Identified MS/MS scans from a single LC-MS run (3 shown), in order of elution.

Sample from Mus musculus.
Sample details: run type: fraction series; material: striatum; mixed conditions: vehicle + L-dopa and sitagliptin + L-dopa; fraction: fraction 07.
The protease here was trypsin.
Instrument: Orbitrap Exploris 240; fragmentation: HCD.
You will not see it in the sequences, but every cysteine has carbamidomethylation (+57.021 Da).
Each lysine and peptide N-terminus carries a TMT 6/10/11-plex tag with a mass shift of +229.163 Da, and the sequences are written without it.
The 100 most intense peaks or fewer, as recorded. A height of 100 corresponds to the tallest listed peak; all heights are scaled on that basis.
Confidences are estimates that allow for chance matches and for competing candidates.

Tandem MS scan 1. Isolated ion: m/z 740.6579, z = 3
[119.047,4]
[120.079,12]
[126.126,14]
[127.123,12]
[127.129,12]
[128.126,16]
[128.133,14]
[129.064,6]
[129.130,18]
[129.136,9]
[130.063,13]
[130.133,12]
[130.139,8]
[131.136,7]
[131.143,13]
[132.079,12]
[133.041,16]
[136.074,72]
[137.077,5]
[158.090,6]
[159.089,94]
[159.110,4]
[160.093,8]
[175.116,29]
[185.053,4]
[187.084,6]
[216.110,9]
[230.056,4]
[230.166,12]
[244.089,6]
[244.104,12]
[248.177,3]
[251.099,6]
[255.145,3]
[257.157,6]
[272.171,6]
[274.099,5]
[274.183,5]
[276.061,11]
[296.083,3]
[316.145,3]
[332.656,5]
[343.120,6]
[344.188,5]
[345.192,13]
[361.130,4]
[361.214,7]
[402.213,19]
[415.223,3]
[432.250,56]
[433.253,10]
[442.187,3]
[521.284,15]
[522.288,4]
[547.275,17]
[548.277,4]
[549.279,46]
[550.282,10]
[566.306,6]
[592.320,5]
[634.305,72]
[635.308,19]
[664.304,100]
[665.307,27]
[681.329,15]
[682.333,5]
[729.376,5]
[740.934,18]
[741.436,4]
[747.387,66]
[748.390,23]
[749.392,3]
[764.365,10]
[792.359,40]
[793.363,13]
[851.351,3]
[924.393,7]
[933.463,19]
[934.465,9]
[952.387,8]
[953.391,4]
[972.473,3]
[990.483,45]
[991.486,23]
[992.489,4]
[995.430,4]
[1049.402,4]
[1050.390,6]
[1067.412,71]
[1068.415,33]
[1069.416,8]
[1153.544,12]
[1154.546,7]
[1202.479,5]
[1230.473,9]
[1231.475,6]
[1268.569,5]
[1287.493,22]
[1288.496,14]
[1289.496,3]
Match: N[+0.9840]GFDQCDYGWLSDASVR
Match probability: 99%
Molecular formula: C93[13C]4H139N24[15N]O33S; Explained intensity: 90%; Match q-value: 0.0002; Source protein: Versican core protein (Vcan, Q62059); Protein positions: 289-305
Peak labels:
175.116 y1 +R
274.183 y2 +V
361.214 y3 +S
432.250 y4 +A
547.275 y5 +D
634.305 y6 +S
747.387 y7 +L
933.463 y8 +W
990.483 y9 +G
1153.544 y10 +Y
1268.569 y11 +D
345.192 b1 +N[+0.9840]
402.213 b2 +G
549.279 b3 +F
664.304 b4 +D
792.359 b5 +Q
952.387 b6 +C
1067.412 b7 +D
1230.473 b8 +Y
1287.493 b9 +G
158.090 y1-NH3
257.157 y2-NH3
344.188 y3-NH3
415.223 y4-NH3
729.376 y7-H2O
972.473 y9-H2O
1049.402 b7-H2O
1050.390 b7-NH3
521.284 a3
764.365 a5
924.393 a6
1202.479 a8
216.110 internal GW-CO
244.089 internal DQ
244.104 internal GW
274.099 internal SDA
276.061 internal CD
316.145 internal LSD
361.130 internal SDAS
120.079 imm F
133.041 imm C(cam)
136.074 imm Y
159.089 imm W
230.166 cleaved tag
126.126 tag reporter
127.123 tag reporter
127.129 tag reporter
128.126 tag reporter
128.133 tag reporter
129.130 tag reporter
129.136 tag reporter
130.133 tag reporter
130.139 tag reporter
131.136 tag reporter
131.143 tag reporter
137.077 imm Y 13C
160.093 imm W 13C
433.253 y4 13C
522.288 a3 13C
548.277 y5 13C
550.282 b3 13C
635.308 y6 13C
665.307 b4 13C
748.390 y7 13C
749.392 y7 13C2
793.363 b5 13C
934.465 y8 13C
953.391 b6 13C
991.486 y9 13C
992.489 y9 13C2
1068.415 b7 13C
1069.416 b7 13C2
1154.546 y10 13C
1231.475 b8 13C
1288.496 b9 13C
1289.496 b9 13C2

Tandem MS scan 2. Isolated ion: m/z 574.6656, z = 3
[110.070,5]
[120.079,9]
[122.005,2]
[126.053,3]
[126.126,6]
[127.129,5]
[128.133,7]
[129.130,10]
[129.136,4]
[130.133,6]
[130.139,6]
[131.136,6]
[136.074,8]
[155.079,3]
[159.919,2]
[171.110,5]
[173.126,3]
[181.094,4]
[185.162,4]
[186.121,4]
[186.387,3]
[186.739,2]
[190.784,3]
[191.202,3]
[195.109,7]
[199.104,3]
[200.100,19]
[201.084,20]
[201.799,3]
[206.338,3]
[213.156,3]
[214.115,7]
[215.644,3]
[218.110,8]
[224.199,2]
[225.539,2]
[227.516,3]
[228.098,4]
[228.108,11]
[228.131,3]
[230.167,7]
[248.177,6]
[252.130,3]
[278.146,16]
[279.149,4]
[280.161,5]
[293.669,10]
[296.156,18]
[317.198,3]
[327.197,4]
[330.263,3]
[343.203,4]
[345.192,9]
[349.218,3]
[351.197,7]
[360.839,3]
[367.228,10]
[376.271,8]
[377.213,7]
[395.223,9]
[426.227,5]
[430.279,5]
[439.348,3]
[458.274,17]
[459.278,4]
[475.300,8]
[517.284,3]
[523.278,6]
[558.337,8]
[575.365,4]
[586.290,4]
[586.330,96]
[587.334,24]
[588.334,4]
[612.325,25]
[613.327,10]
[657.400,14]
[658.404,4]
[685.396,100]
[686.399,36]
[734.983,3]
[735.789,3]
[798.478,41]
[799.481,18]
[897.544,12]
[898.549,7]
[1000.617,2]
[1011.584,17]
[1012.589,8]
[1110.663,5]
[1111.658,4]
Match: DIQVIVNVPPTVQA
Match probability: 99%
Molecular formula: C75[13C]4H133N18[15N]O23; Explained intensity: 79%; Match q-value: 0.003; Source protein: Neural cell adhesion molecule 1 (Ncam1, P13595); Protein positions: 203-216
Peak labels:
218.110 y2 +QA
612.325 y6
345.192 b1 +D
458.274 b2 +I
586.330 b3 +Q
685.396 b4 +V
798.478 b5 +I
897.544 b6 +V
1011.584 b7 +N
1110.663 b8 +V
200.100 y2-H2O
201.084 y2-NH3
317.198 a1
430.279 a2
558.337 a3
657.400 a4
171.110 internal PT-CO
181.094 internal PT-H2O
185.162 internal VI-CO
186.121 internal VN-CO
195.109 internal PP
199.104 internal PT
213.156 internal VI
214.115 internal VN
228.131 internal QV
278.146 internal PPT-H2O
296.156 internal PPT
327.197 internal IVN
395.223 internal VPPT
426.227 internal PTVQ
523.278 internal PPTVQ
230.167 cleaved tag
126.126 tag reporter
127.129 tag reporter
128.133 tag reporter
129.130 tag reporter
129.136 tag reporter
130.133 tag reporter
130.139 tag reporter
131.136 tag reporter
279.149 internal PPT-H2O 13C
459.278 b2 13C
587.334 b3 13C
588.334 b3 13C2
613.327 y6 13C
658.404 a4 13C
686.399 b4 13C
799.481 b5 13C
898.549 b6 13C
1012.589 b7 13C
1111.658 b8 13C

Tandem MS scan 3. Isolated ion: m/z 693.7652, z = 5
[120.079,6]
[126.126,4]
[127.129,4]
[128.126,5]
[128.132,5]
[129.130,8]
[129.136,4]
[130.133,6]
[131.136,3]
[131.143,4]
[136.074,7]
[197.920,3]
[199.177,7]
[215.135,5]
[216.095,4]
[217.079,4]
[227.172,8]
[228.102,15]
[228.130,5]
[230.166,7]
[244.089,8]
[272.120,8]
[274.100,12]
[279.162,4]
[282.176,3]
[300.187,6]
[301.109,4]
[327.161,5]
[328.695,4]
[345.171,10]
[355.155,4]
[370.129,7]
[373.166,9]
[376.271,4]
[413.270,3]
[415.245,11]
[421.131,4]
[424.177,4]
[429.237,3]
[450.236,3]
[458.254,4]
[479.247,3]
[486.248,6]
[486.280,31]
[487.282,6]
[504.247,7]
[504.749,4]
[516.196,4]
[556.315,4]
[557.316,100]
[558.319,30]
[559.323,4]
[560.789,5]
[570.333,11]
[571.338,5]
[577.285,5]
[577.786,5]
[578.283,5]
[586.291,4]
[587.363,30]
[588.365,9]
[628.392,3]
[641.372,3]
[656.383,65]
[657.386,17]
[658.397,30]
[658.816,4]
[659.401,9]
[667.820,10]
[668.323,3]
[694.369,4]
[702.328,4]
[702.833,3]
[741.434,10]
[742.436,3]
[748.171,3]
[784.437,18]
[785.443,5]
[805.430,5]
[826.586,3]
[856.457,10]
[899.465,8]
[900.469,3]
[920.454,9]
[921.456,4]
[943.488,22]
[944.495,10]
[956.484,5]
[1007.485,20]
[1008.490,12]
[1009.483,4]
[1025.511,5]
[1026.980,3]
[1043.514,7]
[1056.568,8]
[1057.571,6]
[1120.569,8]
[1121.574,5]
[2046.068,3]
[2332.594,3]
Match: NAAAVQDGSQYSVLLIITDGVISDM[+15.9949]AQT[-18.0106]K
Match probability: 90%
Molecular formula: C145[13C]8H252N36[15N]2O50S; Explained intensity: 82%; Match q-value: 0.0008; Source protein: Copine-5 (Cpne5, Q8JZW4); Protein positions: 444-472
Peak labels:
376.271 y1 +K
587.363 y3 +QT[-18.0106]
658.397 y4 +A
805.430 y5 +M[+15.9949]
920.454 y6 +D
1007.485 y7 +S
504.247 y7^2
1120.569 y8 +I
560.789 y8^2
415.245 b2 +NA
486.280 b3 +A
557.316 b4 +A
656.383 b5 +V
784.437 b6 +Q
899.465 b7 +D
956.484 b8 +G
1043.514 b9 +S
570.333 y3-NH3
641.372 y4-NH3
741.434 y5-CH4SO
856.457 y6-CH4SO
943.488 y7-CH4SO
1056.568 y8-CH4SO
1025.511 b9-H2O
628.392 a5
199.177 internal LL-CO
215.135 internal IT
216.095 internal SQ
217.079 internal TD
227.172 internal LL
228.130 internal VQ
244.089 internal QD
272.120 internal DGV
274.100 internal TDG
282.176 internal SVL-H2O
300.187 internal SVL
301.109 internal QDG
373.166 internal TDGV
413.270 internal SVLL
421.131 internal SDM[+15.9949]A
136.074 imm Y
230.166 cleaved tag
126.126 tag reporter
127.129 tag reporter
128.126 tag reporter
128.132 tag reporter
129.130 tag reporter
129.136 tag reporter
130.133 tag reporter
131.136 tag reporter
131.143 tag reporter
487.282 b3 13C
504.749 y7^2 13C
558.319 b4 13C
559.323 b4 13C2
571.338 y3-NH3 13C
588.365 y3 13C
657.386 b5 13C
659.401 y4 13C
742.436 y5-CH4SO 13C
785.443 b6 13C
900.469 b7 13C
921.456 y6 13C
944.495 y7-CH4SO 13C
1008.490 y7 13C
1057.571 y8-CH4SO 13C
1121.574 y8 13C